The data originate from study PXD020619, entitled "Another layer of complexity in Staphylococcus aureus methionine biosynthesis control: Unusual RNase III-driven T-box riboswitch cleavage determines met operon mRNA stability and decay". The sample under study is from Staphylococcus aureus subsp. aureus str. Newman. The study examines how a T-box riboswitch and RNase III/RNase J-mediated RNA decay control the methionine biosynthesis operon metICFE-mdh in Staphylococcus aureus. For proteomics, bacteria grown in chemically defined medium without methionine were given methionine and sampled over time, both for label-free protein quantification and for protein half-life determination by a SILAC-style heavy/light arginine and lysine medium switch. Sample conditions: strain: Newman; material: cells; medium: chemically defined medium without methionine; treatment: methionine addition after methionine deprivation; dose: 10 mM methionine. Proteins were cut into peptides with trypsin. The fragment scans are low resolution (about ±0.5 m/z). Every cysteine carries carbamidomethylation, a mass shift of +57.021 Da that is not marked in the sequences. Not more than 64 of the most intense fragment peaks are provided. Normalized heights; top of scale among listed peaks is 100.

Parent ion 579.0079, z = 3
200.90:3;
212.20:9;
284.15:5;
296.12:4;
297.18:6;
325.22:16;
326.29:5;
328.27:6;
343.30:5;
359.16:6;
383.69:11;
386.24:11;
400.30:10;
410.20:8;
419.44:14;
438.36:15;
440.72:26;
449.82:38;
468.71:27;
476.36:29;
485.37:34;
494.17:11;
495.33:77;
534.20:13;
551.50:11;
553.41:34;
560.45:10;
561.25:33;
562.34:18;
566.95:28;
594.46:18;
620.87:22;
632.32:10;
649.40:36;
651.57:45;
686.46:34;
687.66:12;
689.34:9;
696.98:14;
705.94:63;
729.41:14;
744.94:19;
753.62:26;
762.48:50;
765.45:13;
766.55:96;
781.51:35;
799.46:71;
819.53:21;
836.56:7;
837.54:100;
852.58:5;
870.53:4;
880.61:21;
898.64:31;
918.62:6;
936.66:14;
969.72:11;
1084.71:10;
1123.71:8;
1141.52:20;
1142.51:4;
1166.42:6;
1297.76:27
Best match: unassigned